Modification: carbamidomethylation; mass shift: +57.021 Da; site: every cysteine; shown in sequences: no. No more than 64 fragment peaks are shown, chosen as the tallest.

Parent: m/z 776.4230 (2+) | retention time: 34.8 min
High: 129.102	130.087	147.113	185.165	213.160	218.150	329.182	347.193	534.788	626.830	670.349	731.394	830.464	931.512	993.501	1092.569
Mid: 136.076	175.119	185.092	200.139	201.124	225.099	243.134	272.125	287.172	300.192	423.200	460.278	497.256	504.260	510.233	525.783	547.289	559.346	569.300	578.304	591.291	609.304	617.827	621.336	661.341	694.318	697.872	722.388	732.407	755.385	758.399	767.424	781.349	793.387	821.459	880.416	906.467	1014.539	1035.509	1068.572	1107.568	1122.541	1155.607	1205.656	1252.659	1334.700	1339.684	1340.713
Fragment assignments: 147.11 y1 | 218.15 y2 | 347.19 y3 | 460.28 y4 | 559.35 y5 | 731.39 y7 | 830.46 y8 | 931.51 y9 | 1068.57 y10 | 534.79 y10 2+ | 1155.61 y11 | 578.30 y11 2+ | 1252.66 y12 | 626.83 y12 2+ | 1339.68 y13 | 670.35 y13 2+ | 213.16 b2 | 300.19 b3 | 621.34 b6 | 722.39 b7 | 821.46 b8 | 993.50 b10 | 497.26 b10 2+ | 1092.57 b11 | 1205.66 b12 | 1334.70 b13 | 129.10 y1-H2O | 130.09 y1-NH3 | 200.14 y2-H2O | 201.12 y2-NH3 | 329.18 y3-H2O | 525.78 y10-H2O 2+ | 569.30 y11-H2O 2+ | 617.83 y12-H2O 2+ | 661.34 y13-H2O 2+ | 185.17 a2 | 767.42 precursor-H2O 2+ | 185.09 internal SP | 225.10 internal SH | 243.13 internal LE | 272.13 internal SPS | 423.20 internal PSHT
Likeliest peptide: VLSPSHTVGDVLEAK (prob. 0.99)
Theoretical neutral mass: 1550.8304 Da; Bonds covered: 12 of 14; From protein: Inosine-5'-monophosphate dehydrogenase 1 (IMPDH1, P20839); Residues the ladder does not order: V1-L2, G9-D10

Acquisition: The biological material was derived from Homo sapiens. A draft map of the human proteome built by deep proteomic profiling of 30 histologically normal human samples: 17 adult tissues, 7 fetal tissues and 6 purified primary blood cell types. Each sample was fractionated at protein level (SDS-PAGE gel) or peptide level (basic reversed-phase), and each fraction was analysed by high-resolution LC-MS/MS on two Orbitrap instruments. Conditions of this sample: clinical group: histologically normal; time: adult; material: monocytes; extract: basic reversed-phase peptide fractionation; method: basic reversed-phase fractionation, LTQ Orbitrap Elite; fraction: 13. Fragmentation by HCD.